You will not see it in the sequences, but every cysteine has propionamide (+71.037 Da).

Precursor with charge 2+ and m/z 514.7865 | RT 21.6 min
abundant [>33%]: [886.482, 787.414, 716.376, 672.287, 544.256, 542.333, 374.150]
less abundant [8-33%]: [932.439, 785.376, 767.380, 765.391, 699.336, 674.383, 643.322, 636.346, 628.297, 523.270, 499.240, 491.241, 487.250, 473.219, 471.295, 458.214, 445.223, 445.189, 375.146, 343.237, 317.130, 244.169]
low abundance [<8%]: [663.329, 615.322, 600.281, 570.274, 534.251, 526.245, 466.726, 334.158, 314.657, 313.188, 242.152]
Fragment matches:
| m/z | ion |
|---|---|
| 242.152 | b3 |
| 244.169 | y2 |
| 313.188 | b4 |
| 317.130 | int(ACA) |
| 343.237 | y3 |
| 374.150 | int(CAQ) |
| 445.189 | int(ACAQ) |
| 471.295 | y4 |
| 473.219 | int(CAQV) |
| 542.333 | y5 |
| 699.336 | y6-NH3 |
| 716.376 | y6 |
| 767.380 | b8-H2O |
| 787.414 | y7 |
| 886.482 | y8 |
Leading candidate: AAVACAQVPK (confidence 99%)
Modifications: only the fixed ones
Calculated mass: 1027.5485 Da
Intensity explained: 55%
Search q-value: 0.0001
Organism: Homo sapiens
Neutral mass: 1027.558 Da

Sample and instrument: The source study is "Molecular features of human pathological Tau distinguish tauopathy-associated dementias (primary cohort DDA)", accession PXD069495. In terms of species, the sample is from Homo sapiens. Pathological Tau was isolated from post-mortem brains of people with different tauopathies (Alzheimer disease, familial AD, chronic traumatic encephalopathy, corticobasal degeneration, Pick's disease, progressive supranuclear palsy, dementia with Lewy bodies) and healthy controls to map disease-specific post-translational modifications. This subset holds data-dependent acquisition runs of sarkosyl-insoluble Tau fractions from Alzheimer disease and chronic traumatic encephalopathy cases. Proteins were cut into peptides with trypsin. Mass spectrometer used: timsTOF Pro.